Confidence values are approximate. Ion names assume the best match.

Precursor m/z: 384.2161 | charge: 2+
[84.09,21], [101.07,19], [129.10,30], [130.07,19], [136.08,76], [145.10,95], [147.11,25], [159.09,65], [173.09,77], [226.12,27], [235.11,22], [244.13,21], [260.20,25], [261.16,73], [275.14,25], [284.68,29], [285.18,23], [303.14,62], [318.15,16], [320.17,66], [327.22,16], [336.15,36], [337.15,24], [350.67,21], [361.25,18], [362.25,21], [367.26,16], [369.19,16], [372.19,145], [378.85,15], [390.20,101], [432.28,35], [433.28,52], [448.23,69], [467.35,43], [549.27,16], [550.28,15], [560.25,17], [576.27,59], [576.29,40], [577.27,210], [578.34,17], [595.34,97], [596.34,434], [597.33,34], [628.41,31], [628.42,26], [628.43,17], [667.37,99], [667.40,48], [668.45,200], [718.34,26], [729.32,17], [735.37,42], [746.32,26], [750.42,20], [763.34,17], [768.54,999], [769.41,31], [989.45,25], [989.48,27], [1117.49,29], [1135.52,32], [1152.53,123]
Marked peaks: 147.11 is y1+ | 260.20 is y2+ | 361.25 is y3+ | 432.28 is y4+ | 595.34 is y5+ | 173.09 is b2+ | 336.15 is b3+ | 318.15 is b3-H2O+ | 145.10 is a2+ | 136.08 is imm. Y
Proposed sequence: TAYATIK (prob. 0.90)
PTMs: none; Elemental formula: C35H58N8O11; Error: -6.3 ppm; Matched intensity: 12%; Cleavages seen: 5 of 6; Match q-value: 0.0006; Protein match: Peptidyl-prolyl cis-trans isomerase (ppiA, O25982); Taxon: Helicobacter pylori; Neutral mass: 766.418 Da; Order not fixed by the main ion series: T1-A2

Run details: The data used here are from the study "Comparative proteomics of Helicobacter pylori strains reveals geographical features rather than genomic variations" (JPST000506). Sample details: organism: Helicobacter pylori. Protease used: trypsin.